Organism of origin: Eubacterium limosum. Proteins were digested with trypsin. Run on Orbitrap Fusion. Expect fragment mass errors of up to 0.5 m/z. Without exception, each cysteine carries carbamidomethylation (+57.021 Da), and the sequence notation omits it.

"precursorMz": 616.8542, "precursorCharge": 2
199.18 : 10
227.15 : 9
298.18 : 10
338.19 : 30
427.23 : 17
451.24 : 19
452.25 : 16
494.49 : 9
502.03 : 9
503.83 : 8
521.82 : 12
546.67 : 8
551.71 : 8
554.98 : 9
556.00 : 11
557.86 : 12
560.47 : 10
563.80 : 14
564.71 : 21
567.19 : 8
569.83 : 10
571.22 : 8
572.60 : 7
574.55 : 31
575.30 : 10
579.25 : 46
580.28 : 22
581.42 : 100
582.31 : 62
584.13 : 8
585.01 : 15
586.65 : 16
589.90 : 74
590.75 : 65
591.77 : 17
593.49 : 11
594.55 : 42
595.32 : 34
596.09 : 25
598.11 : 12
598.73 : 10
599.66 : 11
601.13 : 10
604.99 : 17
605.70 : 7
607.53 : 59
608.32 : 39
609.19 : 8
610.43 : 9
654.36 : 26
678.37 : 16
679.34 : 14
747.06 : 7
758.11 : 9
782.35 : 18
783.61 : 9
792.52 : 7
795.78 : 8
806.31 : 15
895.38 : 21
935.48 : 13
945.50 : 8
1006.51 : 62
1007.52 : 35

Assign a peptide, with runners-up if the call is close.
  LIAEQVQIYR | firm, 99%

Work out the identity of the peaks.
338.19,y2+ +YR
451.24,y3+ +I
579.25,y4+ +Q
678.37,y5+ +V
806.31,y6+ +Q
935.48,y7+ +E
1006.51,y8+ +A
503.83,y8++
560.47,y9++ +I
227.15,b2+ +LI
298.18,b3+ +A
427.23,b4+ +E
654.36,b6+ +QV
782.35,b7+ +Q
895.38,b8+ +I
199.18,a2+
607.53,parent-H2O++
580.28,y4+ isotope
1007.52,y8+ isotope

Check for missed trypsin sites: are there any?
None.

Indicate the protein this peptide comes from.
Type I restriction enzyme endonuclease subunit (B2M23_14885, A0AAC9QW72), residues 856 to 865.

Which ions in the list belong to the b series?
b2, b3, b4, b6, b7 and b8.